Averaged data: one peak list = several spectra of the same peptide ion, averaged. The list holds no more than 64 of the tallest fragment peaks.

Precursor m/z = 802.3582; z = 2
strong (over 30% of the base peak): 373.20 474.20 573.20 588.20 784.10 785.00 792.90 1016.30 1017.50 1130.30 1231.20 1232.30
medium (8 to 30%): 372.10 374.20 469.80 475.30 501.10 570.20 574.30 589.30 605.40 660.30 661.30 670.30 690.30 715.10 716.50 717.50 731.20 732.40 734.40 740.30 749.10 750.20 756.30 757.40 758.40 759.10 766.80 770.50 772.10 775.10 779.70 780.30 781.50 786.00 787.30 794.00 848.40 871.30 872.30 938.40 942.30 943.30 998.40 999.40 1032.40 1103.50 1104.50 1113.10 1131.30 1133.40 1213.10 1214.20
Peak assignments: 372.10 -> b3; 373.20 -> y3; 374.20 -> y3 isotope; 474.20 -> y4; 475.30 -> y4 isotope; 501.10 -> b4; 570.20 -> b5-H2O; 588.20 -> b5; 589.30 -> b5 isotope; 605.40 -> y5; 690.30 -> y12++; 734.40 -> y6; 756.30 -> b7; 792.90 -> prec-H2O++; 848.40 -> y7; 998.40 -> y9-H2O; 999.40 -> b9; 1016.30 -> y9; 1103.50 -> y10; 1104.50 -> y10 isotope; 1130.30 -> b10; 1131.30 -> b10 isotope
First choice: Q(pyro)LM(ox)ESPANEMTPTR
ID confidence: 99%
Modified residues: cyclisation to pyroglutamate on Q1 and oxidation on M3 | Theoretical neutral mass: 1602.7018 Da | Share of listed intensity explained: 42%

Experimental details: Sample source (organism): Rattus norvegicus. Peptide fragmentation: CID. The fragment scans are low resolution (about ±0.5 m/z).